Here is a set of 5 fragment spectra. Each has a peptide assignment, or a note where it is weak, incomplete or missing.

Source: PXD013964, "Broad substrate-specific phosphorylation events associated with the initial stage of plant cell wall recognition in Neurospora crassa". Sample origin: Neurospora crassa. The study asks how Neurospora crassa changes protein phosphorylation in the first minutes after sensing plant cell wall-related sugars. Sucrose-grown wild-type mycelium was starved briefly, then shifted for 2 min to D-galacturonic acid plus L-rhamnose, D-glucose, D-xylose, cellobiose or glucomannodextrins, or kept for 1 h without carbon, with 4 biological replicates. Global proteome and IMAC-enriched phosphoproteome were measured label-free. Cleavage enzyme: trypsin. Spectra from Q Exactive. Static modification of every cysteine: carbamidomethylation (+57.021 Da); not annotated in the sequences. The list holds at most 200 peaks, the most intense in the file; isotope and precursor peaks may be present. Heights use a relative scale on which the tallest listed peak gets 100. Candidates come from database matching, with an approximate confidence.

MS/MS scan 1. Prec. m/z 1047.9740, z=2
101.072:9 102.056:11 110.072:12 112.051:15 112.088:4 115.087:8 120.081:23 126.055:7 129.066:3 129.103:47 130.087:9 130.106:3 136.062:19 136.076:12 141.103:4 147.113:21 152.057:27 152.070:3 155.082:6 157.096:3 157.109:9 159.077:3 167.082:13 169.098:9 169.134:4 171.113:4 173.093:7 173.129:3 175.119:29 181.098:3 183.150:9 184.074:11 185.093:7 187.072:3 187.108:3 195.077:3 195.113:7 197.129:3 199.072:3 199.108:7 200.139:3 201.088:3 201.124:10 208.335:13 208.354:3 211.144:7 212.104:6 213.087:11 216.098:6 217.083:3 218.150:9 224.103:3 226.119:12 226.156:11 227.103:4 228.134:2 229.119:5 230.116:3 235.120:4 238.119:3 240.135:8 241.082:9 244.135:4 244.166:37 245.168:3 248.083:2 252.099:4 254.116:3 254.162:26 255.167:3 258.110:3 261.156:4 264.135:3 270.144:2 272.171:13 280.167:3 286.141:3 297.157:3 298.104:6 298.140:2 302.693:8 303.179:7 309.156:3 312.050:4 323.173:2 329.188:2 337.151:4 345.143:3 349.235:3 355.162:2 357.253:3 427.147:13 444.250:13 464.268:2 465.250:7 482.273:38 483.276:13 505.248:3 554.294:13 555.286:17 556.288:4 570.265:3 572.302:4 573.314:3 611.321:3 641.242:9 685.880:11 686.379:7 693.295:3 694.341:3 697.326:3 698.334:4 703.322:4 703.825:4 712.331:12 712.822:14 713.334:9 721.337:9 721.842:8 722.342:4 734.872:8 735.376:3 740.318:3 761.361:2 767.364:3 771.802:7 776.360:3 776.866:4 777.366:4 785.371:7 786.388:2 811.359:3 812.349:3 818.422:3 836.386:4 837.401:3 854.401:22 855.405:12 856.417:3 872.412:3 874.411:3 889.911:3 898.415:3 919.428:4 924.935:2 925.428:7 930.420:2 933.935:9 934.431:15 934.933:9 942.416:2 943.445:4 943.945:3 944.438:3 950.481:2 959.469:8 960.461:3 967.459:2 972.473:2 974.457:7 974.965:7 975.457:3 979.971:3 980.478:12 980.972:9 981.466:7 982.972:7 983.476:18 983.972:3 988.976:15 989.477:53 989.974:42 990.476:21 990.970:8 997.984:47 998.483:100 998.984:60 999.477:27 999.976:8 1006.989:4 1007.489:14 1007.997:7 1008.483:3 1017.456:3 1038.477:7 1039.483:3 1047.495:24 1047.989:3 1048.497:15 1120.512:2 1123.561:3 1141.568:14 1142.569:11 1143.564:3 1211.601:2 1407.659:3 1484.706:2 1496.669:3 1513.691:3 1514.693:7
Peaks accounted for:
  147.113 y1 +K
  218.150 y2 +A
  444.250 y4 +PE
  572.302 y5 +Q
  1141.568 y10
  254.162 b2 +RP
  482.273 b4 +LD
  611.321 b5 +E
  698.334 b6 +S
  785.371 b7 +S
  129.103 y1-H2O
  130.087 y1-NH3
  200.139 y2-H2O
  201.124 y2-NH3
  329.188 y3-H2O
  554.294 y5-H2O
  555.286 y5-NH3
  1123.561 y10-H2O
  1513.691 y14-H3PO4
  349.235 b3-H2O
  464.268 b4-H2O
  465.250 b4-NH3
  767.364 b7-H2O
  854.401 b8-H3PO4
  1038.477 b10-H3PO4
  712.331 b13-H3PO4++
  776.360 b14-H3PO4++
  924.935 b17-H3PO4++
  997.984 prec-H3PO4++
  298.140 int. PEA
  337.151 int. QPE-H2O
  355.162 int. QPE
  570.265 int. PSRND
  101.072 Imm-Q
  102.056 Imm-E
  112.088 Imm-R-NH3
  130.106 y1-H2O iso1
  255.167 b2 iso1
  483.276 b4 iso1
  556.288 y5-NH3 iso1
  776.866 b14-H3PO4++ iso1
  777.366 b14-H3PO4++ iso2
  855.405 b8-H3PO4 iso1
  998.483 prec-H3PO4++ iso1
  998.984 prec-H3PO4++ iso2
  999.477 prec-H3PO4++ iso3
  1039.483 b10-H3PO4 iso1
  1142.569 y10 iso1
  1143.564 y10 iso2
  1514.693 y14-H3PO4 iso1
Likeliest peptide: RPLDESSS(+79.97)PSRNDQPEAK as its M+2 isotope [highly likely, 85%]; RPLDES(+79.97)SSPSRNDQPEAK as its M+2 isotope [less likely, 5%]

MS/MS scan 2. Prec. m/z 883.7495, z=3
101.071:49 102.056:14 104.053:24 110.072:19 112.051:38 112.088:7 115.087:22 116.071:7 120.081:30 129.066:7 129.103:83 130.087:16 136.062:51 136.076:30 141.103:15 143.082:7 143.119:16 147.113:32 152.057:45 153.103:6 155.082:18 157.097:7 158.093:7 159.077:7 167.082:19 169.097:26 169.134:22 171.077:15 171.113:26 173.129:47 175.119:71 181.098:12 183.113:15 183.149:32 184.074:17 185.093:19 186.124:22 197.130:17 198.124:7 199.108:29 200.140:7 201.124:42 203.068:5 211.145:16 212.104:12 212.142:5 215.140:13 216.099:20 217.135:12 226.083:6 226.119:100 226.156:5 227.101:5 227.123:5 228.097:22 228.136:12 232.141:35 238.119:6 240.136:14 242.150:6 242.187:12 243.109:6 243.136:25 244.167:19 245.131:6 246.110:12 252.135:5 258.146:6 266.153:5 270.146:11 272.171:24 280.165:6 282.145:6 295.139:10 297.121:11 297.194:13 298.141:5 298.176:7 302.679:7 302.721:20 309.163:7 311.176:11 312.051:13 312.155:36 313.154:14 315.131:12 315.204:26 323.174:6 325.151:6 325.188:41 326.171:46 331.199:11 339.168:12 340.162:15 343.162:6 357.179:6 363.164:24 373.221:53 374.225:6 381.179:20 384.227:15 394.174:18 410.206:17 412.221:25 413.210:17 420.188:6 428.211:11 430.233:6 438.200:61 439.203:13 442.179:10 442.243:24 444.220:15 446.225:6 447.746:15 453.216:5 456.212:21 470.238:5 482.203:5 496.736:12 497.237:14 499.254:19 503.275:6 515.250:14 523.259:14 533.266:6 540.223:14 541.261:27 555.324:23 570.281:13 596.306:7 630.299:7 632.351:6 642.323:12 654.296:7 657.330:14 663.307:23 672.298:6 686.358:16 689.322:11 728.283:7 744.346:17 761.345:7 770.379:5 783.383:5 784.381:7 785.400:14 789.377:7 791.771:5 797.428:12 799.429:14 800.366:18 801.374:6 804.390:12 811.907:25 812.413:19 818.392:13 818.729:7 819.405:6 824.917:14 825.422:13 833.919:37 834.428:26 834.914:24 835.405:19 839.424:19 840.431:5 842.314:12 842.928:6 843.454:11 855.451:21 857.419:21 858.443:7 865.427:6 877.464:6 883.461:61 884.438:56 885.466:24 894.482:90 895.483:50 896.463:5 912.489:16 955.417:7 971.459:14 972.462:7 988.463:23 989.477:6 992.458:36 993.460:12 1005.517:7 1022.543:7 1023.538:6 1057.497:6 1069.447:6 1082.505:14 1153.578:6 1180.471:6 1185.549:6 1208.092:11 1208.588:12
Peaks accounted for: nothing assigned
Likeliest peptide: unknown

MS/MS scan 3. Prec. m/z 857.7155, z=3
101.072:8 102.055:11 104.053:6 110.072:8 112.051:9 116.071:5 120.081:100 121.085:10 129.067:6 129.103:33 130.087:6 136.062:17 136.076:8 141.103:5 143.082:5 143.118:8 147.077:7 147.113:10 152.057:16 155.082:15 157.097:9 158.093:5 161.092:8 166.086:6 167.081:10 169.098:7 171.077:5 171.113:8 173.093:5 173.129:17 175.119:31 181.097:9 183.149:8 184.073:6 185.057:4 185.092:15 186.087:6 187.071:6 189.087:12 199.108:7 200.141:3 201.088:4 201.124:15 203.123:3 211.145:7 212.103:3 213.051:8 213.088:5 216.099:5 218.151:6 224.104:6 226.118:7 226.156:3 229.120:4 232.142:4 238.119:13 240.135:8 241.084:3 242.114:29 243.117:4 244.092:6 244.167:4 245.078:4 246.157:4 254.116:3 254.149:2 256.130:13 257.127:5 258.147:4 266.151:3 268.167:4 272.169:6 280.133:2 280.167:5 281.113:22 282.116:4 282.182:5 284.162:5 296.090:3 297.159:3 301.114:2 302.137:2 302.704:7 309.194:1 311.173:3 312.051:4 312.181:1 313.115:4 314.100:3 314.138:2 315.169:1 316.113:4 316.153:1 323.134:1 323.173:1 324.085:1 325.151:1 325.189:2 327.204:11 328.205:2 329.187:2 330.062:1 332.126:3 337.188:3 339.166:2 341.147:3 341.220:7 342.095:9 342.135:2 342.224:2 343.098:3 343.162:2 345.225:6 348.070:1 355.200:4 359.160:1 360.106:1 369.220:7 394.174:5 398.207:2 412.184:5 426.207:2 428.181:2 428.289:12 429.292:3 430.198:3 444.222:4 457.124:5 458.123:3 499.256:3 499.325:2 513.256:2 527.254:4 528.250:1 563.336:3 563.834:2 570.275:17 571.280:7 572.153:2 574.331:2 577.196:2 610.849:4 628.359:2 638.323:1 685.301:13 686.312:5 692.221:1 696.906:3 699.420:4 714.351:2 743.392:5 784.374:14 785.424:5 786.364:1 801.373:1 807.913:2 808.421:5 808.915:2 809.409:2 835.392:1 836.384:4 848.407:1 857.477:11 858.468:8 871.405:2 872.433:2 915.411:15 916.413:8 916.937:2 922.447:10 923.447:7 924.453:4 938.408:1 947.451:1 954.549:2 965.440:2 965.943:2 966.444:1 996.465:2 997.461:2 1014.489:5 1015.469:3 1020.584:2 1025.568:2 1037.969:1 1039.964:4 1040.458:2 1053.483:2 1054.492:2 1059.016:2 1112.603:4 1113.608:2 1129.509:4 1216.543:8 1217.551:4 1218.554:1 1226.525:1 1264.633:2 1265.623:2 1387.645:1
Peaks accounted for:
  175.119 y1 +R
  312.181 y2 +H
  513.256 y4 +SN
  257.127 y4++
  570.275 y5 +G
  685.301 y6 +D
  784.374 y7 +V
  915.411 y8 +M
  1014.489 y9 +V
  1129.509 y10 +D
  1216.543 y11 +S
  801.373 y15++
  158.093 y1-NH3
  996.465 y9-H2O
  836.384 y16-NH3++
  965.440 y19-H2O++
  254.116 b3-H3PO4
  341.147 b4-H3PO4
  412.184 b5-H3PO4
  101.072 Imm-Q
  104.053 Imm-M
  110.072 Imm-H
  571.280 y5 iso1
  916.413 y8 iso1
  965.943 y19-H2O++ iso1
  966.444 y19-H2O++ iso2
  997.461 y9-H2O iso1
  1217.551 y11 iso1
  1218.554 y11 iso2
Likeliest peptide: S(+79.97)SPSAISTASQSGISDVMVDGSNHR as its M+1 isotope [less likely, 30%]; SS(+79.97)PSAISTASQSGISDVMVDGSNHR as its M+1 isotope [less likely, 25%]; SSPS(+79.97)AISTASQSGISDVMVDGSNHR as its M+1 isotope [less likely, 10%]; SSPSAIS(+79.97)TASQSGISDVMVDGSNHR as its M+1 isotope [less likely, 5%]

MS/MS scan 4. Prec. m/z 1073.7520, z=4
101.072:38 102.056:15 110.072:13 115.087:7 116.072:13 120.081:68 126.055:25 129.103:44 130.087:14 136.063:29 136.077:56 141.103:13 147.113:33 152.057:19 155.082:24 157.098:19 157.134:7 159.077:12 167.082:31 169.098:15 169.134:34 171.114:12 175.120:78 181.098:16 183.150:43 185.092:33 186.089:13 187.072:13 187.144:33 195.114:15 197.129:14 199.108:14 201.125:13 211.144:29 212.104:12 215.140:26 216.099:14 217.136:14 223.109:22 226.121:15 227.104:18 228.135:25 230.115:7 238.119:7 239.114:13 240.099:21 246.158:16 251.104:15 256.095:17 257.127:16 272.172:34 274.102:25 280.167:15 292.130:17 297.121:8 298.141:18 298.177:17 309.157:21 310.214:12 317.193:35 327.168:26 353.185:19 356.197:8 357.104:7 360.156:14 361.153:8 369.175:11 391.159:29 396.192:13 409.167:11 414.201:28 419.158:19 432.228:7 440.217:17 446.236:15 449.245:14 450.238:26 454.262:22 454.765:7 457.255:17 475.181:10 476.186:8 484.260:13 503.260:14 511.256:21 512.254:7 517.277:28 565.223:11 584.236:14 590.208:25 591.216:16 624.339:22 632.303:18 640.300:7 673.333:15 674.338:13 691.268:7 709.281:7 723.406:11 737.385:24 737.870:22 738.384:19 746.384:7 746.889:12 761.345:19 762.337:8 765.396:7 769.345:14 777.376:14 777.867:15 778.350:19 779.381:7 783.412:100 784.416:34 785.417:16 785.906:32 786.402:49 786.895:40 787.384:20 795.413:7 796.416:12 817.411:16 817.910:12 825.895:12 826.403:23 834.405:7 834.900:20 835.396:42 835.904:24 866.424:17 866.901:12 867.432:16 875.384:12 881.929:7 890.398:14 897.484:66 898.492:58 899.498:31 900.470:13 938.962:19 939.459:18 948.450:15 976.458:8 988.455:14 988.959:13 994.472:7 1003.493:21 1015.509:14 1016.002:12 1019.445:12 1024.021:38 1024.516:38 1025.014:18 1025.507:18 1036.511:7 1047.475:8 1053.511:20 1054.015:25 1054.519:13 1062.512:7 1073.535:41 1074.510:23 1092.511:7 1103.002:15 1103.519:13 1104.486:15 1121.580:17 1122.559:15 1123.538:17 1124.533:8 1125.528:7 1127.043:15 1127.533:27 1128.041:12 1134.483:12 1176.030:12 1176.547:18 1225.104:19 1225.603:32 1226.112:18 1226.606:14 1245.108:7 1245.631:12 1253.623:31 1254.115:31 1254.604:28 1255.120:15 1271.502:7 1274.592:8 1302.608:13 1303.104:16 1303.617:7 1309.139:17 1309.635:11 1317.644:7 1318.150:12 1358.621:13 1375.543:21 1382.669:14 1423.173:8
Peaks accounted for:
  175.120 y1 +R
  272.172 y2 +P
  457.255 y4 +NA
  783.412 y7 +PTQ
  511.256 y9++ +HT
  1176.030 y21++
  1302.608 y24++ +GPV
  187.072 b2 +AD
  274.102 b3 +S
  565.223 b5 +YQ
  709.281 b7 +GS
  440.217 y4-NH3
  765.396 y7-H2O
  1003.493 y9-H2O
  817.411 y16-H3PO4++
  881.929 y17-H3PO4++
  938.962 y18-H3PO4++
  1053.511 y20-H3PO4++
  1127.043 y21-H3PO4++
  1225.104 y23-H3PO4++
  1253.623 y24-H3PO4++
  1317.644 y25-H3PO4++
  256.095 b3-H2O
  419.158 b4-H2O
  691.268 b7-H2O
  159.077 a2
  280.167 int. SPI-H2O
  298.177 int. SPI
  309.157 int. PTQ-H2O
  310.214 int. PIV
  327.168 int. PTQ
  414.201 int. SPTQ
  624.339 int. PTQSPI
  101.072 Imm-Q
  102.056 Imm-E
  110.072 Imm-H
  120.081 Imm-F
  136.077 Imm-Y
  784.416 y7 iso1
  785.417 y7 iso2
  817.910 y16-H3PO4++ iso1
  939.459 y18-H3PO4++ iso1
  1054.015 y20-H3PO4++ iso1
  1054.519 y20-H3PO4++ iso2
  1225.603 y23-H3PO4++ iso1
  1226.112 y23-H3PO4++ iso2
  1226.606 y23-H3PO4++ iso3
  1254.115 y24-H3PO4++ iso1
  1303.104 y24++ iso1
  1303.617 y24++ iso2
  1318.150 y25-H3PO4++ iso1
Likeliest peptide: ADSYQGSPTQSPIVQQGPVFTQNES(+79.97)SGSVGRHTPTQNAPR as its M+1 isotope [less likely, 35%]; ADSYQGSPTQSPIVQQGPVFTQNESS(+79.97)GSVGRHTPTQNAPR as its M+1 isotope [less likely, 20%]; ADSYQGSPTQSPIVQQGPVFTQNESSGSVGRHT(+79.97)PTQNAPR as its M+1 isotope [less likely, 20%]; ADSYQGSPTQSPIVQQGPVFTQNESSGS(+79.97)VGRHTPTQNAPR as its M+1 isotope [less likely, 10%]

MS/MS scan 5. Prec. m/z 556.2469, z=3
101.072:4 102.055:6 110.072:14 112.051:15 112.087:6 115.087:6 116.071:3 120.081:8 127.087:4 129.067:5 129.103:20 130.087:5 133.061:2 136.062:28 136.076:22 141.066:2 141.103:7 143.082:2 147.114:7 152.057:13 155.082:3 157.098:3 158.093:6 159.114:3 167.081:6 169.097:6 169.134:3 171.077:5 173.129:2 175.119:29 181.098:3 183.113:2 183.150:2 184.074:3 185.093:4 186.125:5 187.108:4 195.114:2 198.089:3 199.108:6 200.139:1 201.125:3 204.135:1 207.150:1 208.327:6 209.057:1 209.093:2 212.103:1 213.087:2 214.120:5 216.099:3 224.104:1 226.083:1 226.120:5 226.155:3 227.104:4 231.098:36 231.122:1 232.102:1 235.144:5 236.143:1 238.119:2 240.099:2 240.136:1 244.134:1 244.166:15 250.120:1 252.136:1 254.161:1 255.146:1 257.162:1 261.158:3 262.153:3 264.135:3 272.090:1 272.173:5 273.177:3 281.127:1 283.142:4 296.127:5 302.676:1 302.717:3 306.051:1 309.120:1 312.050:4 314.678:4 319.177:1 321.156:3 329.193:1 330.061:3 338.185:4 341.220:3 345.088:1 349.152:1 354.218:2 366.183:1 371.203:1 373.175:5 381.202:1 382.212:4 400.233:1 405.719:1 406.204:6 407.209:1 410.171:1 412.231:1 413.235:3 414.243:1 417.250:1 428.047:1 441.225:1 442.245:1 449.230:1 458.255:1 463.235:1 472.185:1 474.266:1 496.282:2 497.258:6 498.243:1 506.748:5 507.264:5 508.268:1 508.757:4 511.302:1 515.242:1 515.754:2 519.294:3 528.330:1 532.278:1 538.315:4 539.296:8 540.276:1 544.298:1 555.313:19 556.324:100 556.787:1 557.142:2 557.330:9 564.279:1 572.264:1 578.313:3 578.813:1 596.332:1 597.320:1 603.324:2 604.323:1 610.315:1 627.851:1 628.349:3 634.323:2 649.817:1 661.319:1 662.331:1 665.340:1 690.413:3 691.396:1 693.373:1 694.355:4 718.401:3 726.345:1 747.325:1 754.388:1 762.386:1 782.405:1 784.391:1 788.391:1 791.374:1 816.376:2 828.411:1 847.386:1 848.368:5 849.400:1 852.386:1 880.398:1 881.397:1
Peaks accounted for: nothing assigned
Likeliest peptide: no reliable match